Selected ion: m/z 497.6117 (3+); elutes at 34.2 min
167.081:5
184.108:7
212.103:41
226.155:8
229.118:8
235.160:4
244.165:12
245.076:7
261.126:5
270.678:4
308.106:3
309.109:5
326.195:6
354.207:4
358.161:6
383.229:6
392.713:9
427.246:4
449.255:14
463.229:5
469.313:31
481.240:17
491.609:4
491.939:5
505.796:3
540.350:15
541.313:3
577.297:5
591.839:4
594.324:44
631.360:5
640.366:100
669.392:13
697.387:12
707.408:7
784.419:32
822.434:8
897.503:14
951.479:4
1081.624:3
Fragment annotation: {"y(2)": 244.165, "y(4)": 469.313, "y(4)^2": 235.160, "y(5)": 540.350, "y(5)^2": 270.678, "y(6)": 669.392, "y(7)": 784.419, "y(7)^2": 392.713, "y(8)": 897.503, "y(8)^2": 449.255, "y(9)^2": 505.796, "y(10)": 1081.624, "y(10)^2": 541.313, "y(11)^2": 591.839, "y(12)^2": 640.366, "y(12)^3": 427.246, "y(13)^2": 697.387, "b(2)": 212.103, "b(5)": 481.240, "b(6)": 594.324, "b(7)": 707.408, "b(8)": 822.434, "b(9)": 951.479, "y(2)-H2O": 226.155, "y(6)-H2O^2": 326.195, "y(12)-H2O^2": 631.360, "b(5)-H2O": 463.229, "b(6)-NH3": 577.297, "a(2)": 184.108, "precursor-H2O^3": 491.609, "precursor-NH3^3": 491.939, "internal LD": 229.118, "internal DE": 245.076, "internal LDE": 358.161, "internal PTAI": 383.229}
Candidate peptides:
- PNPTAILDEAPKPK, 99%
Modified residues: none | Monoisotopic mass: 1489.8140 Da | Precursor mass error: -0.5 ppm | Intensity explained: 96% | Bond coverage: 11 of 13 | Neutral mass: 1489.813 Da | Stretches of unproven order: P11-K12, P13-K14

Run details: Experimental condition: run type: standard. Ions fragmented via HCD. Source: synthetic peptides.